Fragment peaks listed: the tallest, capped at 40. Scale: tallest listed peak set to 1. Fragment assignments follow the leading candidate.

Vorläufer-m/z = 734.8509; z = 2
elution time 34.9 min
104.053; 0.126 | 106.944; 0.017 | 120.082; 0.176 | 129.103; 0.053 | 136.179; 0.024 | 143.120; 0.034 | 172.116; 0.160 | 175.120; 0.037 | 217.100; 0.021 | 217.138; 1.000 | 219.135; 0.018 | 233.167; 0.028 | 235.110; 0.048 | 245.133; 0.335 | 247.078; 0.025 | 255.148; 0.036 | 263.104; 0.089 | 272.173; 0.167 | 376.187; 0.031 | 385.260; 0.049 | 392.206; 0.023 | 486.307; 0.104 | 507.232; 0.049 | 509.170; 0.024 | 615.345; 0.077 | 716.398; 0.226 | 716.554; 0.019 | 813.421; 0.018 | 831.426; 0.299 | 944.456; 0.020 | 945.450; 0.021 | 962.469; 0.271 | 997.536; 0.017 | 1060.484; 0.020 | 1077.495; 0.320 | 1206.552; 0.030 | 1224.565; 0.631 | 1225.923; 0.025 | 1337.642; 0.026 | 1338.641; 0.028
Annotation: [(217.138, "a2"), (1224.565, "y10"), (245.133, "b2"), (1077.495, "y9"), (831.426, "y7"), (962.469, "y8"), (716.398, "y6"), (120.082, "imm F"), (272.173, "y2"), (104.053, "imm M"), (486.307, "y4"), (263.104, "internal FD"), (615.345, "y5"), (507.232, "b4"), (385.260, "y3"), (235.110, "internal FD-CO"), (175.120, "y1"), (255.148, "y2-NH3"), (376.187, "internal IFD"), (1206.552, "y10-H2O"), (1338.641, "y11 isotope"), (1337.642, "y11"), (247.078, "internal DM"), (509.170, "internal FDMD"), (392.206, "b3"), (945.450, "y8-NH3"), (944.456, "y8-H2O"), (813.421, "y7-H2O")]
Interpretation: MIFDMDTETLPR
Reliability: almost certain, 99%
Theoretical neutral mass: 1467.6738 Da | Precursor error: +9.2 ppm | Bonds covered: 11 of 11 | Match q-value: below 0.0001 | Neutral mass: 1467.687 Da | Order not shown by the fragments: none

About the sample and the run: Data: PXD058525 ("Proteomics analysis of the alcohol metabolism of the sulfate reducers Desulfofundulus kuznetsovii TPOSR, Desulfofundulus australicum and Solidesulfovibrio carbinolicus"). Sample details: material: cells; genotype: wild type; treatment: electron donor: methanol; dose: 20 mM; medium: sulfate basal medium with cobalt and vitamin B12; time: mid-exponential phase. For digestion, trypsin was used. The fragmentation method was HCD, and the measurements were made on Orbitrap Exploris 480.